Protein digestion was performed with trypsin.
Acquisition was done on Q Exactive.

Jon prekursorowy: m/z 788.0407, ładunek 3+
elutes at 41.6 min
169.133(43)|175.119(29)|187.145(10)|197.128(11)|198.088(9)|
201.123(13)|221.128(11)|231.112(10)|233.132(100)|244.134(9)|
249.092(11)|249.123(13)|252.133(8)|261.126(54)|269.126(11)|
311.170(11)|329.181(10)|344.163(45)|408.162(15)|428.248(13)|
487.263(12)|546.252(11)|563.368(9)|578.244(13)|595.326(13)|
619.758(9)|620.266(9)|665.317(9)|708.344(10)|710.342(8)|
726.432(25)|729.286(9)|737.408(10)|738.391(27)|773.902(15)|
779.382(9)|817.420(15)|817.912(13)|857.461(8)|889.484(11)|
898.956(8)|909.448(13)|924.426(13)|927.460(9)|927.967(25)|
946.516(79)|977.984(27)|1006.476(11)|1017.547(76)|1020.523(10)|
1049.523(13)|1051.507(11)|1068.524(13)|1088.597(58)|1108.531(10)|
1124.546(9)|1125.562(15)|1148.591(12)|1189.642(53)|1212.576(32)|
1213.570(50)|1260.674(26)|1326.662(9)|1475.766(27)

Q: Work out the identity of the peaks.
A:
  563.368 y(4)
  726.432 y(5) +Y
  889.484 y(6) +Y
  946.516 y(7) +G
  1017.547 y(8) +A
  1088.597 y(9) +A
  1189.642 y(10) +T
  595.326 y(10)^2
  1260.674 y(11) +A
  1475.766 y(14) +GGT
  738.391 y(14)^2
  773.902 y(15)^2 +A
  817.420 y(16)^2 +S
  898.956 y(17)^2 +Y
  927.460 y(18)^2 +G
  977.984 y(19)^2 +T
  1051.507 y(20)^2 +M(+15.99)
  261.126 b(2) +M(+15.99)L
  408.162 b(3) +M(+15.99)
  729.286 b(6) +TGY
  1108.531 b(21)^2
  197.128 b(2)-CH4SO
  344.163 b(3)-CH4SO
  233.132 a(2)
  249.092 int. M(+15.99)T

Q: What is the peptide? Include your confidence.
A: M(+15.99)LM(+15.99)TGYSAGGTATAAGYYFLRK
Conf.: high
Alternative assignments: n/a

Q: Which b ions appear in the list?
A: b2, b3, b6 and b21.

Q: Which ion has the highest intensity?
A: Ion: a(2). m/z: 233.132. Corresponds to the first 2 residues (ML), charge 1+, minus CO.

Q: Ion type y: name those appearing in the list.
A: y4, y5, y6, y7, y8, y9, y10, y11, y14, y15, y16, y17, y18, y19 and y20.

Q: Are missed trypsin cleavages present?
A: 1, namely after R21.